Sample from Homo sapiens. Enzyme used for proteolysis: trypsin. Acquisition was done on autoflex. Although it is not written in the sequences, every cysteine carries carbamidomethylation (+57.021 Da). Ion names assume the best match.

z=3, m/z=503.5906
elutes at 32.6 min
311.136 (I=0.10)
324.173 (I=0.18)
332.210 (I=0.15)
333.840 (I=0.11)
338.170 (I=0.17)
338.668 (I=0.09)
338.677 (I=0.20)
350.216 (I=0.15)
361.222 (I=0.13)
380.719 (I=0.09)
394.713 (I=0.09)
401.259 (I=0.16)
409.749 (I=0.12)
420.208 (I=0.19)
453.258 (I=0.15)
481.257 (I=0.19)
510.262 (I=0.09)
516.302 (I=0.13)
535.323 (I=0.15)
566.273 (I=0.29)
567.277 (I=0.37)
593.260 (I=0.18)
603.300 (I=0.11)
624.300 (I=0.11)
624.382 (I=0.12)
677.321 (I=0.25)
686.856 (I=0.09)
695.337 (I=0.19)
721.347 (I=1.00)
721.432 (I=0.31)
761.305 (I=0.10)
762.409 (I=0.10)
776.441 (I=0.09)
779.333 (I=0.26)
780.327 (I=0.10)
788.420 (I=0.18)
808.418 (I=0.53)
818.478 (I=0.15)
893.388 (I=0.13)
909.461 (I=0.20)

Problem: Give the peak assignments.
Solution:
mz,ion
624.300,y5
721.347,y6
350.216,b3
481.257,b4
338.170,b6²⁺
788.420,b7
394.713,b7²⁺
332.210,b3-H2O
453.258,a4

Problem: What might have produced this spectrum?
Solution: HVIMHGIPNFESK [99%]

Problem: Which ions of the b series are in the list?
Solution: b3, b4, b6 and b7.